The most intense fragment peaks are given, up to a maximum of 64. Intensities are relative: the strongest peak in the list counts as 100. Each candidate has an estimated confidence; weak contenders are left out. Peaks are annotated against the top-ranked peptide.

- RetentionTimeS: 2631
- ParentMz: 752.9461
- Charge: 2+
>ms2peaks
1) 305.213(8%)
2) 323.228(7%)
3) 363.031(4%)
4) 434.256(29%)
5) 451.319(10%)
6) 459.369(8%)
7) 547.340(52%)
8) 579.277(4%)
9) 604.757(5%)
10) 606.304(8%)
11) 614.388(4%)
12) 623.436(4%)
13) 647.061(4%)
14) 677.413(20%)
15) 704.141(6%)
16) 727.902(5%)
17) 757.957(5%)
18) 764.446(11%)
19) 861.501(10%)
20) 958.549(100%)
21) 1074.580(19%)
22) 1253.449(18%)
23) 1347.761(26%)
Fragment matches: 451.319 y_1 +K(tmtpro), 677.413 y_3 +PE, 764.446 y_4 +S, 861.501 y_5 +P, 958.549 y_6 +P, 434.256 b_1 +(tmtpro)-E, 547.340 b_2 +L, 305.213 whole tag
Plausible peptides:
#1 (tmtpro)-ELPPSPEK(tmtpro), probability 0.99
Elemental formula: C56[13C]14H115N11[15N]4O20
Matched intensity: 66%
Backbone bonds with an ion: 6 of 7
Source protein: Microtubule-associated protein 4 (MAP4, P27816)
Position in protein: 692-699
Stretches of unproven order: P6-E7

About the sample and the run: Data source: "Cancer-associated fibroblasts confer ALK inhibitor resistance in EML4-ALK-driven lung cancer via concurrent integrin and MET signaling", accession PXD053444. The sample was sourced from Homo sapiens. Sample details: run type: fraction series; extract: whole proteome (no phospho-enrichment); tmt channels: vehicle (DMSO) or ALK inhibitor (AL1), monoculture or coculture with fibroblasts, 4 replicates each; fraction: 11. Protease: trypsin. Instrument: Q Exactive.